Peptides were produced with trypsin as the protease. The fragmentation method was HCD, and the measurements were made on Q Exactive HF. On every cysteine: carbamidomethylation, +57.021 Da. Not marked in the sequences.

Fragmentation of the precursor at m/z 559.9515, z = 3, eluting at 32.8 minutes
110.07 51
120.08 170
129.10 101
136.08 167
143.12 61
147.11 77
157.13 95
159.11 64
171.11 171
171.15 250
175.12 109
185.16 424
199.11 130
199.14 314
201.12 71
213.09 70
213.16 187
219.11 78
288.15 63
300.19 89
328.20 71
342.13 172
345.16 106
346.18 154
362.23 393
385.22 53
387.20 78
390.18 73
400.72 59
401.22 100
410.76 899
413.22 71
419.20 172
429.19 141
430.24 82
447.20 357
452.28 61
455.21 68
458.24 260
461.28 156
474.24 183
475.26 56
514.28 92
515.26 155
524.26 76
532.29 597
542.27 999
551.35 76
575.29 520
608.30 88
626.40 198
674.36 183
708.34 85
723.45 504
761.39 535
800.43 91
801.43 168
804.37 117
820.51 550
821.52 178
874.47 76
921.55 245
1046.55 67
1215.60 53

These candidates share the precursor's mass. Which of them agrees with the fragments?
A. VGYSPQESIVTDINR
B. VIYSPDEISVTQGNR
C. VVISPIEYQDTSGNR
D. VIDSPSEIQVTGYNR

The answer is B. Series b and y, matched ions: 3 for A, 12 for B, 3 for C and 2 for D.

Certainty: 0.99
Labelled peaks: y7 at 761.39, y5 at 575.29, a2 at 185.16, b2 at 213.16, y6 at 674.36, y4 at 474.24, PDE internal at 342.13, imm Y at 136.08, y3 at 346.18, b7 at 804.37, y1 at 175.12, ISV internal at 300.19, y11^2 at 608.30, y8 at 874.47, PDEI internal at 455.21, y5^2 at 288.15, y11 at 1215.60